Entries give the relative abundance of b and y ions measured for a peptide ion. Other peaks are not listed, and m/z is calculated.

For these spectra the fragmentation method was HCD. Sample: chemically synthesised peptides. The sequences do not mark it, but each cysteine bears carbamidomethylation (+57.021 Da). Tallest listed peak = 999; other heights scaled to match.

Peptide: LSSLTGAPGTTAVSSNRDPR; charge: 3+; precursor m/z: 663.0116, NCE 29
1428.72 ... 20 (y14) | 937.47 ... 60 (y19(2+)) | 893.96 ... 90 (y18(2+)) | 850.44 ... 60 (y17(2+)) | 793.90 ... 310 (y16(2+)) | 744.37 ... 70 (y6) | 743.37 ... 250 (y15(2+)) | 714.86 ... 40 (y14(2+)) | 679.34 ... 180 (y13(2+)) | 630.35 ... 10 (b7) |
502.29 ... 20 (b5) | 288.16 ... 40 (b3) | 272.17 ... 999 (y2) | 201.12 ... 80 (b2) | 175.12 ... 30 (y1)

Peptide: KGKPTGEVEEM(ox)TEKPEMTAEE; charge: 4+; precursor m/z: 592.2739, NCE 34
1055.54 ... 40 (b10) | 1045.49 ... 20 (b19(2+)) | 1009.97 ... 30 (b18(2+)) | 959.45 ... 40 (b17(2+)) | 926.49 ... 70 (b9) | 893.93 ... 80 (b16(2+)) | 797.45 ... 60 (b8) | 780.88 ... 50 (b14(2+)) | 740.35 ... 20 (b20(3+)) | 716.83 ... 60 (b13(2+)) |
698.38 ... 50 (b7) | 697.33 ... 20 (b19(3+)) | 673.65 ... 20 (b18(3+)) | 652.31 ... 50 (b12(2+)) | 639.97 ... 30 (b17(3+)) | 601.79 ... 80 (b11(2+)) | 596.29 ... 70 (b16(3+)) | 528.27 ... 120 (b10(2+)) | 463.75 ... 80 (b9(2+)) | 399.23 ... 60 (b8(2+)) |
349.70 ... 30 (b7(2+)) | 348.14 ... 20 (y3) | 314.22 ... 100 (b3) | 277.10 ... 90 (y2) | 186.12 ... 40 (b2) | 148.06 ... 999 (y1)

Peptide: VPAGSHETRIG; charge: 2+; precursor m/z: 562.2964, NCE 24
1024.52 ... 50 (y10) | 927.46 ... 150 (y9) | 856.43 ... 80 (y8) | 799.41 ... 30 (y7) | 712.37 ... 50 (y6) | 678.32 ... 30 (b7) | 575.31 ... 30 (y5) | 524.78 ... 90 (b10(2+)) | 512.76 ... 999 (y10(2+)) | 468.24 ... 60 (b9(2+)) |
464.24 ... 120 (y9(2+)) | 446.27 ... 60 (y4) | 428.72 ... 40 (y8(2+)) | 412.22 ... 20 (b5) | 268.17 ... 20 (b3) | 197.13 ... 70 (b2)

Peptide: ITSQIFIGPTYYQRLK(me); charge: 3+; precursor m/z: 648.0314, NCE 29
1399.77 ... 40 (y11) | 1252.70 ... 60 (y10) | 1139.62 ... 180 (y9) | 1082.60 ... 70 (y8) | 985.55 ... 10 (y7) | 915.00 ... 509 (y15(2+)) | 884.50 ... 20 (y6) | 864.48 ... 999 (y14(2+)) | 820.96 ... 160 (y13(2+)) | 756.93 ... 509 (y12(2+)) |
721.44 ... 20 (y5) | 700.39 ... 769 (y11(2+)) | 690.38 ... 10 (b6) | 626.86 ... 230 (y10(2+)) | 570.31 ... 300 (y9(2+)) | 543.31 ... 20 (b5) | 541.80 ... 70 (y8(2+)) | 430.23 ... 60 (b4) | 215.14 ... 150 (b2) | 161.13 ... 20 (y1)

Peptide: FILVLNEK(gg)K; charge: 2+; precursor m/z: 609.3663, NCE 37
1070.66 ... 40 (y8) | 957.57 ... 539 (y7) | 844.49 ... 450 (y6) | 745.42 ... 729 (y5) | 632.34 ... 450 (y4) | 518.29 ... 220 (y3) | 473.31 ... 20 (b4) | 389.25 ... 519 (y2) | 374.24 ... 280 (b3) | 261.16 ... 999 (b2) |
147.11 ... 50 (y1)